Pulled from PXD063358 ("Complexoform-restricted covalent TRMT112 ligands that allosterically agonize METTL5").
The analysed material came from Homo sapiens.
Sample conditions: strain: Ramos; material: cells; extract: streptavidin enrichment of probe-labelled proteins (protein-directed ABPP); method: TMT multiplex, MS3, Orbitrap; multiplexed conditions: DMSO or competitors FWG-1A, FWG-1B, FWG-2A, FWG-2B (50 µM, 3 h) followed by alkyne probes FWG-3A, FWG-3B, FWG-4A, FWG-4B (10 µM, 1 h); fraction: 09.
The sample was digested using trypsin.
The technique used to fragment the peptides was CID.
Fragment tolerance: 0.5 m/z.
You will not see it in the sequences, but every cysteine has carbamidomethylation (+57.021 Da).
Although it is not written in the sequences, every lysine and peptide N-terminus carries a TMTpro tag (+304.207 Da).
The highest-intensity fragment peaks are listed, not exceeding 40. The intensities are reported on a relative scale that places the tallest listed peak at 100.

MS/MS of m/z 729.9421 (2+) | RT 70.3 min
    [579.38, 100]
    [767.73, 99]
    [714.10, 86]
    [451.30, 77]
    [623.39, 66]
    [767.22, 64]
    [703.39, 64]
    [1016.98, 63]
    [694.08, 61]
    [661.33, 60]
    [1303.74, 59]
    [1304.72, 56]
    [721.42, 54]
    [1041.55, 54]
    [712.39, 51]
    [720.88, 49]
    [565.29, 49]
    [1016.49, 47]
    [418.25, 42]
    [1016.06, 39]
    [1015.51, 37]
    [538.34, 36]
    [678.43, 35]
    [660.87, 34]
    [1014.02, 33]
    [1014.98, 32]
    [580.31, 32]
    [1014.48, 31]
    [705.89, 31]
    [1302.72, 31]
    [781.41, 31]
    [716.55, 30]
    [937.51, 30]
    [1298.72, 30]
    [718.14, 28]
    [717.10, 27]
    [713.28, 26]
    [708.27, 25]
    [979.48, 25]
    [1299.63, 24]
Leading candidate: LFLENSK (0.98)
Monoisotopic mass: 1457.8739 Da | Error: -2.9 ppm | Explained intensity: 20% | Cleavages seen: 5 of 6 | Source protein: Leucine-rich repeat serine/threonine-protein kinase 1 (LRRK1, Q38SD2) | Residues: 1231-1237 | Protein's organism: Homo sapiens | Measured neutral mass: 1457.870 Da
Peak annotations:
    [579.38, 100] unknown
    [767.73, 99] unknown
    [714.10, 86] unknown
    [451.30, 77] y1
    [623.39, 66] unknown
    [767.22, 64] unknown
    [703.39, 64] unknown
    [1016.98, 63] unknown
    [694.08, 61] unknown
    [661.33, 60] unknown
    [1303.74, 59] unknown
    [1304.72, 56] unknown
    [721.42, 54] unknown
    [1041.55, 54] y6
    [712.39, 51] unknown
    [720.88, 49] precursor-18^2
    [565.29, 49] b2
    [1016.49, 47] unknown
    [418.25, 42] b1
    [1016.06, 39] unknown
    [1015.51, 37] unknown
    [538.34, 36] y2
    [678.43, 35] b3
    [660.87, 34] unknown
    [1014.02, 33] unknown
    [1014.98, 32] unknown
    [580.31, 32] unknown
    [1014.48, 31] unknown
    [705.89, 31] unknown
    [1302.72, 31] unknown
    [781.41, 31] y4
    [716.55, 30] unknown
    [937.51, 30] unknown
    [1298.72, 30] unknown
    [718.14, 28] unknown
    [717.10, 27] unknown
    [713.28, 26] unknown
    [708.27, 25] unknown
    [979.48, 25] unknown
    [1299.63, 24] unknown